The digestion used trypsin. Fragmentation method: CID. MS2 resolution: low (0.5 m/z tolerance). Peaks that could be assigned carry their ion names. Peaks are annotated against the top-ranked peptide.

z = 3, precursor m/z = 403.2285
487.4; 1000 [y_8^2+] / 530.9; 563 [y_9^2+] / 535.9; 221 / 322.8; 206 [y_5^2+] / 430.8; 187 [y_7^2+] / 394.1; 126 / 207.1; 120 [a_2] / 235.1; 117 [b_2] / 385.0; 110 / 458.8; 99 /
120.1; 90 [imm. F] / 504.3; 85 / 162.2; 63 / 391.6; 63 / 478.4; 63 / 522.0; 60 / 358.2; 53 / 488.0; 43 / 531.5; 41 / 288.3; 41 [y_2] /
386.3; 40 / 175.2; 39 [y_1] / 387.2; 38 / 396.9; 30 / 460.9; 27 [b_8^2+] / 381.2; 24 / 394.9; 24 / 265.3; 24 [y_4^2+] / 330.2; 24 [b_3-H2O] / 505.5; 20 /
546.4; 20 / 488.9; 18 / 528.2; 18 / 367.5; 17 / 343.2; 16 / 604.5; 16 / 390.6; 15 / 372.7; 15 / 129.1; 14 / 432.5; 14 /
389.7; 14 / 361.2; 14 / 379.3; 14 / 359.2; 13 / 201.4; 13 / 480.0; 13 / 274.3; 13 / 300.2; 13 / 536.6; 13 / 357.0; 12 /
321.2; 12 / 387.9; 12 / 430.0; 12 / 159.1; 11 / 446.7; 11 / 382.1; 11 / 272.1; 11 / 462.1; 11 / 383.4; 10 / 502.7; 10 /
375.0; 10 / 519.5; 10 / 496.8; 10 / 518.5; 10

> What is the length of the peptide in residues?
10 amino acid residues.

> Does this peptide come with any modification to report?
No, none.

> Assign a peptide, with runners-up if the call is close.
FSLSEDKLIR, confident

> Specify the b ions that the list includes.
b2 and b8.

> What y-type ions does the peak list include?
y1, y2, y4, y5, y7, y8 and y9.

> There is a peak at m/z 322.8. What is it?
Identity of m/z 322.8: y_5^2+ - the last 5 residues (DKLIR), charge 2+.

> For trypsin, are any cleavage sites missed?
The number of missed sites is 1: after K7.